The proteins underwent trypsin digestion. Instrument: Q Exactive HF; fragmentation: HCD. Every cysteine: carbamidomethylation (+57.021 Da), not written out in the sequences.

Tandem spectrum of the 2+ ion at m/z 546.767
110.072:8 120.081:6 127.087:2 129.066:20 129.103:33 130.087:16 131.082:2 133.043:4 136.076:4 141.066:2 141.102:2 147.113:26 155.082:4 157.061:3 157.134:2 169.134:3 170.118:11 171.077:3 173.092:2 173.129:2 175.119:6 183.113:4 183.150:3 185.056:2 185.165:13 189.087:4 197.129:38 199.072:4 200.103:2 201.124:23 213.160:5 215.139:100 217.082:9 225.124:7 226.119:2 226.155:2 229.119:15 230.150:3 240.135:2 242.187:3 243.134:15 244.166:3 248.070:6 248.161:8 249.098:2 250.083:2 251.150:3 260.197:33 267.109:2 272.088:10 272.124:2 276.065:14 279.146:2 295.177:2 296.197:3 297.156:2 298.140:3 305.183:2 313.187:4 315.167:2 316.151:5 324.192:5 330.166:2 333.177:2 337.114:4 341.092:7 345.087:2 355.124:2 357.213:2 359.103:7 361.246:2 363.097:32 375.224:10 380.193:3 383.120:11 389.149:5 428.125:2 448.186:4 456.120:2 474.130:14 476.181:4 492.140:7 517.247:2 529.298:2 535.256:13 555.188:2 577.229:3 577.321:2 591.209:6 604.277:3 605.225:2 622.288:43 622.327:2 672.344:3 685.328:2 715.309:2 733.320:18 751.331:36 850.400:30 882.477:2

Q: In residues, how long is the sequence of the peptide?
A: It has 9 residues.

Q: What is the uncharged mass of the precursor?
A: Neutral mass: 1091.519 Da; formula: (m/z − 1.00728) × 2.

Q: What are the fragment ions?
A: y1+ +K at 147.11; y2+ +L at 260.20; y3+ +D at 375.22; y4+ +C at 535.26; y5+ +S at 622.29; y6+ +E at 751.33; y7+ +V at 850.40; b2+ +EI at 243.13; y1-H2O+ at 129.10; y1-NH3+ at 130.09; y2-H2O+ at 242.19; y3-H2O+ at 357.21; y4-H2O+ at 517.25; y5-H2O+ at 604.28; y6-H2O+ at 733.32; b2-H2O+ at 225.12; b3-H2O+ at 324.19; a2+ at 215.14; internal IV-CO at 185.17; internal ES-CO at 189.09; internal ES-H2O at 199.07; internal VE-CO at 201.12; internal IV at 213.16; internal ES at 217.08; internal VE at 229.12; internal SC at 248.07; internal CD at 276.07; internal VES-H2O at 298.14; internal VES at 316.15; internal SCD-H2O at 345.09; internal SCD at 363.10; internal CDL at 389.15; internal VESC at 476.18; internal ESCD at 492.14; imm(C(cam)) at 133.04

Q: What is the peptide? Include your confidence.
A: EIVESCDLK, 0.99